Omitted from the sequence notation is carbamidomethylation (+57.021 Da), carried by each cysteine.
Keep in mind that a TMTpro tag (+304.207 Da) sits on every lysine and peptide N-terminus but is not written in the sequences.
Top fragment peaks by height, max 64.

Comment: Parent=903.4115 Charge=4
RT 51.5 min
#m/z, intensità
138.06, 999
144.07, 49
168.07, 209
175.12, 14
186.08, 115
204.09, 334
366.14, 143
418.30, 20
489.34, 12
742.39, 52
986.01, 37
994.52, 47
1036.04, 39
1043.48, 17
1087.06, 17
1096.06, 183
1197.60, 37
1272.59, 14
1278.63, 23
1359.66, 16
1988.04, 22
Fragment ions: HexNAc fragment oxonium at 138.06, HexNAc fragment oxonium at 144.07, HexNAc-2H2O oxonium at 168.07, y1 at 175.12, HexNAc-H2O oxonium at 186.08, HexNAc oxonium at 204.09, HexHexNAc oxonium at 366.14, b1 at 418.30, b2 at 489.34, y5 at 742.39, Y0^2 at 994.52, y8 at 1043.48, Y1^2 at 1096.06, Y2^2 at 1197.60, y10 at 1272.59, Y3^2 at 1278.63, Y4^2 at 1359.66, Y0 at 1988.04
Putative IDs:
1. LAN(HexNAc4Hex5)LTQGEDQYYLR | 0.90
Mods: an N-glycan of composition HexNAc4Hex5 on N3
Elemental formula: C144[13C]7H241N25[15N]2O73
Theoretical neutral mass: 3609.6152 Da
Share of listed intensity explained: 96%
Bonds covered: 6 of 13
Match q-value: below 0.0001
Taxon: Homo sapiens
Neutral mass: 3609.617 Da
Order not shown by the fragments: N3-L4, T5-Q6, G7-D9, Q10-L13

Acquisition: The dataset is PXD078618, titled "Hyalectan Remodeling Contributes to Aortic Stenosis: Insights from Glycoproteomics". The sample originates from Homo sapiens. Sample conditions: material: aortic valve leaflet; extract: guanidine HCl extract, glycopeptide enriched (HILIC-Z); multiplexed groups: control valve, noncalcified and calcified regions of diseased valve, pooled reference. Proteolysis was carried out with trypsin. Data were collected with HCD fragmentation on Orbitrap Ascend.